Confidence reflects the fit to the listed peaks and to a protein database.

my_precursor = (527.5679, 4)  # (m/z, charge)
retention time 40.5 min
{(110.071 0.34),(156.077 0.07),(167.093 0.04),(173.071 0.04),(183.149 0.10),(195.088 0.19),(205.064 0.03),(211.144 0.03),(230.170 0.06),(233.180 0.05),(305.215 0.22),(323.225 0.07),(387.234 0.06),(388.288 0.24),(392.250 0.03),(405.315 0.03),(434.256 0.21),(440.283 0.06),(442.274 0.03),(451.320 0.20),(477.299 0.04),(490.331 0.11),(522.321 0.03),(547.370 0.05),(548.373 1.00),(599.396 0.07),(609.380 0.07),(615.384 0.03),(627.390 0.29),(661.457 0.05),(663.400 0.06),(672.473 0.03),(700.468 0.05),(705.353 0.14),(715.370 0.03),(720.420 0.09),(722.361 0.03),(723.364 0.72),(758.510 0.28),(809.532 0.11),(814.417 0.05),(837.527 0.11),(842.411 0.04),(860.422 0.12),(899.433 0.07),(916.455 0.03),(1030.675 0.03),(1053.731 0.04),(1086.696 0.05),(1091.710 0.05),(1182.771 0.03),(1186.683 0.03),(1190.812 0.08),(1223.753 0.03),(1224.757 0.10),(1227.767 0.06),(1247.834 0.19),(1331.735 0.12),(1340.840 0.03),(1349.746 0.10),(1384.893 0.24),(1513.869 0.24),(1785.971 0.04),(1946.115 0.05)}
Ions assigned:
451.32,y(1) +K[+304.2071]
548.37,y(2) +P
661.46,y(3) +L
758.51,y(4) +P
1190.81,y(5) +K[+304.2071]
1247.83,y(6) +G
1384.89,y(7) +H
434.26,b(1) +[+304.2071]-E
723.36,b(3) +AW[+31.9898]
860.42,b(4) +H
1349.75,b(6) +GK[+304.2071]
705.35,b(3)-H2O
842.41,b(4)-H2O
899.43,b(5)-H2O
1331.74,b(6)-H2O
477.30,a(2)
167.09,internal-HG-CO
183.15,internal-PL-CO
195.09,internal-HG
211.14,internal-PL
490.33,internal-GK[+304.2071]
627.39,internal-HGK[+304.2071]
700.47,internal-GK[+304.2071]PL
110.07,imm(H)
305.22,intact tag
ID: [+304.2071]-EAW[+31.9898]HGK[+304.2071]PLPK[+304.2071]
Confidence: probable
Mods: a TMTpro tag on the N-terminus, dioxidation on W3, a TMTpro tag on K6 and a TMTpro tag on K10 | Chemical formula: C79[13C]21H158N18[15N]6O24 | Calculated monoisotopic mass: 2106.2407 Da | Precursor error: +0.8 ppm | Protein match: Transketolase (Tkt, P50137) | Organism: Rattus norvegicus | Precursor neutral mass: 2106.242 Da

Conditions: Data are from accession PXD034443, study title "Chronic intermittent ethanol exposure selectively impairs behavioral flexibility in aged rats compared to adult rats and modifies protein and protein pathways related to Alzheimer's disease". Organism(s): Rattus norvegicus. Sample conditions: material: hippocampus; time: young adult (8 weeks old at start); tmt mix: ethanol gavage and water gavage rats; fraction: 10. Digested with trypsin. Spectra from Q Exactive HF.